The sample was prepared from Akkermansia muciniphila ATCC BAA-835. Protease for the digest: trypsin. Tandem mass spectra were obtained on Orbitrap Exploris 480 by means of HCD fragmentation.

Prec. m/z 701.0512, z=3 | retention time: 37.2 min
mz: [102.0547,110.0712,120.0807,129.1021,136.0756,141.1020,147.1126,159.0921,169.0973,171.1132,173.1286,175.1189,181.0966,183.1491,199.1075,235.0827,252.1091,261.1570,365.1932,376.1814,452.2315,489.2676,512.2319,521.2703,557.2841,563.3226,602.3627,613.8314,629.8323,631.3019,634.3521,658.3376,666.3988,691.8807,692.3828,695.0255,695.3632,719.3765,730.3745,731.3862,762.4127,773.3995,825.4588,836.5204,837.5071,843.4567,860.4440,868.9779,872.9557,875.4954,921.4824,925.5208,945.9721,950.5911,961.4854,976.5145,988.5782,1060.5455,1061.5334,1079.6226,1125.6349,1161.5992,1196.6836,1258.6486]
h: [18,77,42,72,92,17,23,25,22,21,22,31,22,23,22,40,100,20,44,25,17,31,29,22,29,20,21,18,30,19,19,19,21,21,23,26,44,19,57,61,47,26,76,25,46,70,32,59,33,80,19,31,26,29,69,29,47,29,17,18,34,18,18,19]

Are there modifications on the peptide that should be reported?
No modifications to list.

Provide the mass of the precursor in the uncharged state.
First m/z − 1.00728, then × 3: 2100.132 Da.

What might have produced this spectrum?
NHLSPGLWAHLIQLSGTTR
Assignment confidence: near certain, 99%

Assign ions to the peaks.
imm. H 110.0712
imm. W 159.0921
internal-GL 171.1132
y(1) 175.1189
b(2)-NH3 235.0827
b(2) 252.1091
b(3) 365.1932
b(4) 452.2315
y(5) 521.2703
b(10) 2+ 557.2841
y(10) 2+ 563.3226
b(11) 2+ 613.8314
y(6) 634.3521
y(12) 2+ 691.8807
y(12) 2+ M+1 692.3828
b(7) 719.3765
y(7) 762.4127
y(15) 2+ 825.4588
y(16) 2+ 868.9779
y(8) 875.4954
y(17) 2+ 925.5208
y(9) 988.5782
y(10) 1125.6349
y(11) 1196.6836
Looks chimeric with: NTTDKAVIPTVTEEILDGGK (3+), giving y(1) 147.1126, y(3) 261.1570, y(4) 376.1814, y(5) 489.2676, b(6) 631.3019, b(7) 730.3745, b(8) 843.4567, y(9) 961.4854, y(10) 1060.5455, y(11) 1161.5992, y(12) 1258.6486